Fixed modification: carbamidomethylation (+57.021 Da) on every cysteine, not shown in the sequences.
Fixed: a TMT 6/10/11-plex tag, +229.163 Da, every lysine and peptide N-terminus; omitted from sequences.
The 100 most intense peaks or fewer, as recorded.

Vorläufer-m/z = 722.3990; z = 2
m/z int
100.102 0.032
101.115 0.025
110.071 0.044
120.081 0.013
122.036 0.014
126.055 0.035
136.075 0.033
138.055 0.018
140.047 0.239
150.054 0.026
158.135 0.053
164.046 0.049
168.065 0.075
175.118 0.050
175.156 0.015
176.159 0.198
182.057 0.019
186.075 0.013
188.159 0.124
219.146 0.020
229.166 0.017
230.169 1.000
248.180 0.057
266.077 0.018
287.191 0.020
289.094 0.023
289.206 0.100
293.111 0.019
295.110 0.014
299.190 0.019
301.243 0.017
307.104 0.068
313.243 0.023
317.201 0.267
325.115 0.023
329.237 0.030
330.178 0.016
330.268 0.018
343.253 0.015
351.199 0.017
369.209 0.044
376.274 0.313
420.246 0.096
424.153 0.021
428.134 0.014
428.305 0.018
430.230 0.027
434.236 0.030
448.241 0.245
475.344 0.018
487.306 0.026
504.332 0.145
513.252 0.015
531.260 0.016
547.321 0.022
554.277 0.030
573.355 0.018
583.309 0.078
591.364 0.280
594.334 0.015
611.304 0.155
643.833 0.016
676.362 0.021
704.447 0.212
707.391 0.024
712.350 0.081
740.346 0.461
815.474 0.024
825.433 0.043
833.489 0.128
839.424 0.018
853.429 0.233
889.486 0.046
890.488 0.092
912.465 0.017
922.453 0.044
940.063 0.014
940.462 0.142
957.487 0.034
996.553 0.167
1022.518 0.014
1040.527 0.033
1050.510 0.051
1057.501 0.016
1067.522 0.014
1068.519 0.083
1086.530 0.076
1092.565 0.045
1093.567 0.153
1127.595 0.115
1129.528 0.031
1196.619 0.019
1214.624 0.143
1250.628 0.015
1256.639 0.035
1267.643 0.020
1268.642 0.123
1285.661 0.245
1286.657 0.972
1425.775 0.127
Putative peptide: SMYELSQK, 99%
Theoretical neutral mass: 1442.7845 Da | Precursor error: -0.7 ppm | Matched intensity: 54% | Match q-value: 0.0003 | Order taken from the database: none
What each peak is: 376.27: y1 +K, 504.33: y2 +Q, 591.36: y3 +S, 704.45: y4 +L, 833.49: y5 +E, 996.55: y6 +Y, 1127.60: y7 +M, 317.20: b1 +S, 448.24: b2 +M, 611.30: b3 +Y, 740.35: b4 +E, 853.43: b5 +L, 940.46: b6 +S, 1068.52: b7 +Q, 487.31: y2-NH3, 573.36: y3-H2O, 815.47: y5-H2O, 430.23: b2-H2O, 922.45: b6-H2O, 1050.51: b7-H2O, 289.21: a1, 420.25: a2, 583.31: a3, 712.35: a4, 825.43: a5, 912.47: a6, 1040.53: a7, 424.15: MYE internal, 136.08: immonium Y, 230.17: whole tag

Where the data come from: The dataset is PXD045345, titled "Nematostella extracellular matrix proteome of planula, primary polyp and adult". The specimen is from Nematostella vectensis. The sample: material: decellularized mesoglea (extracellular matrix). Cleaved with trypsin. Acquisition was done on Q Exactive.